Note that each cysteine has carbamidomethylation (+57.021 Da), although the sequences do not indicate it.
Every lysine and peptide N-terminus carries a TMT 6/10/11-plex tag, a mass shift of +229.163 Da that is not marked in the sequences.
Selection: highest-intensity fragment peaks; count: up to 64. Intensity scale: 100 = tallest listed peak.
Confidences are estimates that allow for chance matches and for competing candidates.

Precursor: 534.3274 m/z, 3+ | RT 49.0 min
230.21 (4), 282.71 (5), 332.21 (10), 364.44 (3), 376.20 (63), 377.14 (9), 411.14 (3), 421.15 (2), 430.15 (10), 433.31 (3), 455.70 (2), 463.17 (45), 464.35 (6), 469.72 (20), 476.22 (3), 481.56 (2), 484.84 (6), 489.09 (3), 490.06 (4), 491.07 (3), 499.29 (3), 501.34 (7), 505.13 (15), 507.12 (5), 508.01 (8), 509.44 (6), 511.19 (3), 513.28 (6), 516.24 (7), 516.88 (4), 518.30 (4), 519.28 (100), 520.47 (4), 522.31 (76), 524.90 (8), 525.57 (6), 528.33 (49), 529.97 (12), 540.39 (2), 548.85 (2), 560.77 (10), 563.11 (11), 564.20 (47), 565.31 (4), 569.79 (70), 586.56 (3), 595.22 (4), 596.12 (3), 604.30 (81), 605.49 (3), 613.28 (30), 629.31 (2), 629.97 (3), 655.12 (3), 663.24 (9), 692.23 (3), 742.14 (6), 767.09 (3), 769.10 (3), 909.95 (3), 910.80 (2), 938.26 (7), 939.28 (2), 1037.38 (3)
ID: NPITSPVVTSK - confident, 99%
Mods: only the fixed ones; Calculated mass: 1599.9602 Da; From protein: 3-hydroxy-3-methylglutaryl-coenzyme A reductase (Hmgcr, Q01237); Location: 352-362; Species: Mus musculus
Peak labels:
230.21 4 ?
282.71 5 ?
332.21 10 y4++
364.44 3 ?
376.20 63 y1
377.14 9 y1 iso1
411.14 3 ?
421.15 2 ?
430.15 10 y6++
433.31 3 ?
455.70 2 ?
463.17 45 y2
464.35 6 y2 iso1
469.72 20 b7++
476.22 3 ?
481.56 2 ?
484.84 6 ?
489.09 3 ?
490.06 4 ?
491.07 3 ?
499.29 3 ?
501.34 7 ?
505.13 15 ?
507.12 5 ?
508.01 8 ?
509.44 6 ?
511.19 3 ?
513.28 6 ?
516.24 7 ?
516.88 4 ?
518.30 4 ?
519.28 100 b8++
520.47 4 ?
522.31 76 ?
524.90 8 ?
525.57 6 ?
528.33 49 precursor-H2O+++
529.97 12 ?
540.39 2 ?
548.85 2 ?
560.77 10 b9-H2O++
563.11 11 ?
564.20 47 y3
565.31 4 y3 iso1
569.79 70 b9++
586.56 3 ?
595.22 4 ?
596.12 3 ?
604.30 81 b10-H2O++
605.49 3 ?
613.28 30 b10++
629.31 2 y10++
629.97 3 ?
655.12 3 b4
663.24 9 y4
692.23 3 ?
742.14 6 ?
767.09 3 ?
769.10 3 ?
909.95 3 ?
910.80 2 ?
938.26 7 ?
939.28 2 ?
1037.38 3 b8

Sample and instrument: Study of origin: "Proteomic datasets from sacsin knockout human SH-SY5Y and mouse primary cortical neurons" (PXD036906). The sample was taken from Mus musculus. For digestion, trypsin was used. Fragmentation: CID. Low-resolution MS/MS; allow 0.5 m/z on fragment masses.